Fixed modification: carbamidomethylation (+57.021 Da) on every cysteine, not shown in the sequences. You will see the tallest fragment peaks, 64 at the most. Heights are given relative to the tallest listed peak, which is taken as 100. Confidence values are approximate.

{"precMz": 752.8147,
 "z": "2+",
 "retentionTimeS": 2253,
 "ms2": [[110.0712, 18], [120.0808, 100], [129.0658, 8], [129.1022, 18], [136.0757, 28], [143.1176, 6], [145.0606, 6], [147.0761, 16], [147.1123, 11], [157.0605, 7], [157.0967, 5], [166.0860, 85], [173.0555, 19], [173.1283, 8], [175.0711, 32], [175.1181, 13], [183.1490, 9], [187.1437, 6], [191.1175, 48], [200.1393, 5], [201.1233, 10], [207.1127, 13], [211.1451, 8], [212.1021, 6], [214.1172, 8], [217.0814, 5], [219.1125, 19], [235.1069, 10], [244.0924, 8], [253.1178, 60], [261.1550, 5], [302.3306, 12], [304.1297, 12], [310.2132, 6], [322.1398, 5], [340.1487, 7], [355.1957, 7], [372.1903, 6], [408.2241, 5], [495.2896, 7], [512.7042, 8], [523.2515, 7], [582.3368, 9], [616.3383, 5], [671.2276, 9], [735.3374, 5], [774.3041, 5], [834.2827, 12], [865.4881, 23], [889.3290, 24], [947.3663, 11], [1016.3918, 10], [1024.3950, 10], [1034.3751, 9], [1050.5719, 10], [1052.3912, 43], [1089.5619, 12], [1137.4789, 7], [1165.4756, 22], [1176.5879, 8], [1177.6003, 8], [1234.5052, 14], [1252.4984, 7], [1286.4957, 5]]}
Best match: AFSESDHDYISSF - very strong, 99%
Modifications: none; Chemical formula: C67H89N15O25; Matched intensity: 63%; Cleavages seen: 7 of 12; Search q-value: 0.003; Residues whose order the peaks leave open: A1-F2, S3-H7
Peak assignments: [(110.0712, "imm H"), (120.0808, "imm F"), (136.0757, "imm Y"), (147.0761, "int SS-28"), (157.0605, "int SS-18"), (166.0860, "y1"), (173.1283, "int IS-28"), (175.0711, "int SS"), (191.1175, "a2"), (201.1233, "int IS"), (217.0814, "int SE"), (219.1125, "b2"), (235.1069, "y2-18"), (253.1178, "y2"), (322.1398, "y3-18"), (340.1487, "y3"), (774.3041, "b7"), (889.3290, "b8"), (1024.3950, "a9"), (1034.3751, "b9-18"), (1052.3912, "b9"), (1137.4789, "a10"), (1165.4756, "b10"), (1234.5052, "b11-18"), (1252.4984, "b11")]

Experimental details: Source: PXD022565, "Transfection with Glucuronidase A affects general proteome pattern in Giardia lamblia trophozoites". The analysed material came from Giardia duodenalis assemblage B. The sample: strain: WBC6; material: trophozoites; genotype: wild type (untransfected); medium: modified TYI-S-33. Digestion enzyme: trypsin. Acquisition details: instrument Q Exactive HF, fragmentation HCD.